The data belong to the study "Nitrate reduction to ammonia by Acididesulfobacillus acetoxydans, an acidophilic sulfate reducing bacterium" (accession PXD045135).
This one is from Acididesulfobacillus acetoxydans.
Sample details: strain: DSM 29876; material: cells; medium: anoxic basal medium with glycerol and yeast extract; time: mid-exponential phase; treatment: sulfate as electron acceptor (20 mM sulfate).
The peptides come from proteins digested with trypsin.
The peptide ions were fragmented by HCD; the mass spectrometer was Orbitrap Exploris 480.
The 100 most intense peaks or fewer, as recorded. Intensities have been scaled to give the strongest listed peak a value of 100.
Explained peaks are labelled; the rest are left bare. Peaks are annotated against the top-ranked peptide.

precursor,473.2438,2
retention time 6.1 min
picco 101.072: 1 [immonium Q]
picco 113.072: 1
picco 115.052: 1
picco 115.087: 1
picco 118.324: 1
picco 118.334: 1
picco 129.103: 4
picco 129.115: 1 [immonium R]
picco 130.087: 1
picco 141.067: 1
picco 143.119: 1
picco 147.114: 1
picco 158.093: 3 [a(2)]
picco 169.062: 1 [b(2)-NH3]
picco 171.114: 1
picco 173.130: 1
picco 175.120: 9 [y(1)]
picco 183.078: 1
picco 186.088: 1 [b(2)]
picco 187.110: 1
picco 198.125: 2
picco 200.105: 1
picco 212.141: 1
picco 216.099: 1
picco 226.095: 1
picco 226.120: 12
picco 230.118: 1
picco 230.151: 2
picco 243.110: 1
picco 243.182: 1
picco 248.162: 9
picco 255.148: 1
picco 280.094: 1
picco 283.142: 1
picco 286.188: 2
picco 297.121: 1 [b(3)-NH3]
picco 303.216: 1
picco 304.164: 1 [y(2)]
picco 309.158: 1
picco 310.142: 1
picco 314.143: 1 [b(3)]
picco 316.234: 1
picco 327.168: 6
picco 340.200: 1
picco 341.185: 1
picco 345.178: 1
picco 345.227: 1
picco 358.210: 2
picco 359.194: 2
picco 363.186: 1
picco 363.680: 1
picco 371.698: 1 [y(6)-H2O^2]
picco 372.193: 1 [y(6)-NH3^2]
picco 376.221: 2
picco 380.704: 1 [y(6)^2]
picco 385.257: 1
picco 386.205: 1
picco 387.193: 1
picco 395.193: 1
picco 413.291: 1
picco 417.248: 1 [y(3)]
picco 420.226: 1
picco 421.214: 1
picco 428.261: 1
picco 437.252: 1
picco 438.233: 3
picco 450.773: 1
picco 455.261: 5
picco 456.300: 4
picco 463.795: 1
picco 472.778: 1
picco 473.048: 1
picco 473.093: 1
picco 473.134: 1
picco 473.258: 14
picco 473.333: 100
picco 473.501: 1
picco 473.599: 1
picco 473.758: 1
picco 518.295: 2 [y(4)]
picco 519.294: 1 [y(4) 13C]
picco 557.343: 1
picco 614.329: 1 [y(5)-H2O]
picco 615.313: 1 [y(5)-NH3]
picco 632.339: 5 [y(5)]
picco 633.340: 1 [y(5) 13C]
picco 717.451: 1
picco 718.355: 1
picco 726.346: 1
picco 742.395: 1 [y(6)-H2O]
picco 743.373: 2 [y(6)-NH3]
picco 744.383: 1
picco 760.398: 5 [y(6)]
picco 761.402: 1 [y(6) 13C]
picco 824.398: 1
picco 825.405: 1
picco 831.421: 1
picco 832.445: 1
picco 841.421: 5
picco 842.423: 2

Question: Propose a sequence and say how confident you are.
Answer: NAQNTLER (secure)